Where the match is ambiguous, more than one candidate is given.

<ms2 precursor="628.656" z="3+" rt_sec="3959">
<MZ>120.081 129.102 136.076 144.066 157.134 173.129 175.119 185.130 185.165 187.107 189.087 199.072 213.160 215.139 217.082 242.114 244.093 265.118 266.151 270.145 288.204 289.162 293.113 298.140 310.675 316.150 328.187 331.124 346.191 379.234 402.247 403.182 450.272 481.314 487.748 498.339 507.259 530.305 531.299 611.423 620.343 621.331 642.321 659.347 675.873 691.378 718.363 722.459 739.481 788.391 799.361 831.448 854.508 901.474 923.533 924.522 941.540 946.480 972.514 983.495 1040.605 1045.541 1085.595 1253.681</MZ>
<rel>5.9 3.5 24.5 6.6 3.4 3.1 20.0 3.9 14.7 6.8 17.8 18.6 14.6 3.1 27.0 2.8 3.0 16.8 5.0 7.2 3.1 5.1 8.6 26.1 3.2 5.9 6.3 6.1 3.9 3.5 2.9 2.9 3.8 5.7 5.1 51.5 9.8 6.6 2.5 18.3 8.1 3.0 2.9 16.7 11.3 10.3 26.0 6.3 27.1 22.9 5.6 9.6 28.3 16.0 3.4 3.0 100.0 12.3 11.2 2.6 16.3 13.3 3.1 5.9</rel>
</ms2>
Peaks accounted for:
m/z 175.119: y1 +R
m/z 289.162: y2 +N
m/z 402.247: y3 +I
m/z 530.305: y4 +Q
m/z 659.347: y5 +Q(+0.98)
m/z 788.391: y6 +E
m/z 901.474: y7 +L
m/z 972.514: y8 +A
m/z 1085.595: y9 +L
m/z 1253.681: y11 +PA
m/z 675.873: y12²⁺ +P
m/z 293.113: b2 +YE
m/z 799.361: b8
m/z 642.321: y5-NH3
m/z 265.118: a2
m/z 242.114: int. PGS
m/z 266.151: int. PPA
m/z 379.234: int. PPAL
m/z 450.272: int. PPALA
m/z 507.259: int. PGSPPA
m/z 136.076: imm. Y
Putative IDs:
#1 YEPGSPPALALEQ(+0.98)QINR	0.85
#2 YEPGSPPALALEQQ(+0.98)INR	0.10
These differ only in where the modification sits.
Elemental formula: C83H130N22O28 | Explained intensity: 27% | Backbone bonds with an ion: 12 of 16 | Observed mass: 1882.946 Da | Residues whose order the peaks leave open: Y1-E2, P3-S5, P7-A8

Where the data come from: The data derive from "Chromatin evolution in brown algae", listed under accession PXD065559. The study surveys histone post-translational modifications across brown algae and an outgroup to trace chromatin evolution. Histones from fertile gametophytes of several species were profiled by mass spectrometry to identify modifications, alongside ChIP-seq and RNA-seq. Experimental condition: organism: Undaria pinnatifida; medium: Provasoli enriched seawater; extract: acid-extracted histones, in-gel trypsin digest; method: Orbitrap Astral, data-dependent acquisition. Peptides were produced with trypsin as the protease. The data were collected using HCD fragmentation.